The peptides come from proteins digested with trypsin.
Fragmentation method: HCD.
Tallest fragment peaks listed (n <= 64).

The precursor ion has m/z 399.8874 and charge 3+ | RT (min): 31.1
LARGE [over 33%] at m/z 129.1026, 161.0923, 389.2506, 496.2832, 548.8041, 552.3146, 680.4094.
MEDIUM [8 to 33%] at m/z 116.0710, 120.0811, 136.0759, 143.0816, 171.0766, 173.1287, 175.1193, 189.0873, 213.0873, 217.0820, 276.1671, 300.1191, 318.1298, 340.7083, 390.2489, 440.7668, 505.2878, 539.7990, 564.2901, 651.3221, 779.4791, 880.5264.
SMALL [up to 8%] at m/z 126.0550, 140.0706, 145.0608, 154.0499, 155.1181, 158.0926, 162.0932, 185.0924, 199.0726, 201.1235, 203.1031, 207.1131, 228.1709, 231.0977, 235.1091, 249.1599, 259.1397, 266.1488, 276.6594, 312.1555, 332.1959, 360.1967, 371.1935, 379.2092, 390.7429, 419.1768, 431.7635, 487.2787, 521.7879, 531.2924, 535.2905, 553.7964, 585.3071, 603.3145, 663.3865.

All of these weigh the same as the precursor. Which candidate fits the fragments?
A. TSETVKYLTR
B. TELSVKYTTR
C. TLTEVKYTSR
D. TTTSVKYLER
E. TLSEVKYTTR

TSETVKYLTR, labeled A.

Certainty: almost certain
Identified fragments: [(175.12, "y1"), (276.17, "y2"), (389.25, "y3"), (552.31, "y4"), (276.66, "y4^2"), (680.41, "y5"), (340.71, "y5^2"), (779.48, "y6"), (880.53, "y7"), (440.77, "y7^2"), (505.29, "y8^2"), (548.80, "y9^2"), (189.09, "b2"), (318.13, "b3"), (419.18, "b4"), (158.09, "y1-NH3"), (259.14, "y2-NH3"), (535.29, "y4-NH3"), (663.39, "y5-NH3"), (332.20, "y5-NH3^2"), (431.76, "y7-H2O^2"), (496.28, "y8-H2O^2"), (539.80, "y9-H2O^2"), (171.08, "b2-H2O"), (300.12, "b3-H2O"), (161.09, "a2"), (173.13, "int TV-CO"), (199.07, "int SE-H2O"), (201.12, "int TV"), (203.10, "int ET-CO"), (213.09, "int ET-H2O"), (217.08, "int SE"), (228.17, "int VK"), (231.10, "int ET"), (136.08, "immonium Y")]